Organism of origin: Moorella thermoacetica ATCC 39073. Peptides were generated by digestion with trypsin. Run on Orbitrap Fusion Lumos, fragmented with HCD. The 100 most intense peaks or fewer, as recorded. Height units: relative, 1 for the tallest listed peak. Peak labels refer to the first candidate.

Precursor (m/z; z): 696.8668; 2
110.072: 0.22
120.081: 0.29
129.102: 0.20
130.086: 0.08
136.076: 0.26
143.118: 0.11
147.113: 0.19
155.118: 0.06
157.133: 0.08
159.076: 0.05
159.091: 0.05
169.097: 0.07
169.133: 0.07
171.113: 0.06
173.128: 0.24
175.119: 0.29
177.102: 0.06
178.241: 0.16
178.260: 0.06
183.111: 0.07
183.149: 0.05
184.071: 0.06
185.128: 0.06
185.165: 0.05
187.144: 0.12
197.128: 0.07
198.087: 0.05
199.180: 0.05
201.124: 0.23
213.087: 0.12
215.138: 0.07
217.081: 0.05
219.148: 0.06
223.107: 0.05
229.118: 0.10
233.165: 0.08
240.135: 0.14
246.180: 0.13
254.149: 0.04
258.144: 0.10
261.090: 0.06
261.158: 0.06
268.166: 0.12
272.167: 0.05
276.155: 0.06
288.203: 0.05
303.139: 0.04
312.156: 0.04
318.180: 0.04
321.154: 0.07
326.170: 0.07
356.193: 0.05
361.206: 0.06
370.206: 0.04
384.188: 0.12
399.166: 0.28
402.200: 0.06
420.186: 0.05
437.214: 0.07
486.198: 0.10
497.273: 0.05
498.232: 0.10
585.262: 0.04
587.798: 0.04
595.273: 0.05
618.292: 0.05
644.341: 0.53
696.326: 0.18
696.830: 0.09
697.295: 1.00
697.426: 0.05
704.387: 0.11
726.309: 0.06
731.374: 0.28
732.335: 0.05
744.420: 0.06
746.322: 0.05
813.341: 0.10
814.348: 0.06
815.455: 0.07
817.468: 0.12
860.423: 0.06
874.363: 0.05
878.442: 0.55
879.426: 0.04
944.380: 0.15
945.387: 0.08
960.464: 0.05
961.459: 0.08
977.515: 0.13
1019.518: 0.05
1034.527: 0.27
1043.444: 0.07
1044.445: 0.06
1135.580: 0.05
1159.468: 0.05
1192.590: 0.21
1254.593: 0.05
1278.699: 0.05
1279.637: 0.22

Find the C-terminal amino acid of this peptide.
Lysine, K.

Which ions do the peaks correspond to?
147.113: y1 +K, 246.180: y2 +V, 361.206: y3 +D, 644.341: y5 +PW, 731.374: y6 +S, 878.442: y7 +F, 977.515: y8 +V, 1034.527: y9 +G, 1135.580: y10 +T, 1192.590: y11 +G, 1279.637: y12 +S, 201.124: b2 +IS, 258.144: b3 +G, 129.102: y1-H2O, 130.086: y1-NH3, 860.423: y7-H2O, 587.798: y11-H2O²⁺, 183.111: b2-H2O, 240.135: b3-H2O, 497.273: b6-H2O, 173.128: a2, 159.076: internal GT, 399.166: internal PWD, 486.198: internal SPWD, 498.232: internal PWDV, 120.081: Imm-F, 159.091: Imm-W

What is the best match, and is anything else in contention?
ISGTGVFSPWDVK
Estimated confidence: 0.90
Next best: none in contention

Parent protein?
Transcriptional modulator of MazE/toxin, MazF (Moth_0354, Q2RLK1), residues 39 to 51.

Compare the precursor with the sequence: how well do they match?
Theoretical m/z = 696.8615, thus error = +7.6 ppm.

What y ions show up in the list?
y1, y2, y3, y5, y6, y7, y8, y9, y10, y11 and y12.

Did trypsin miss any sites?
No site was missed.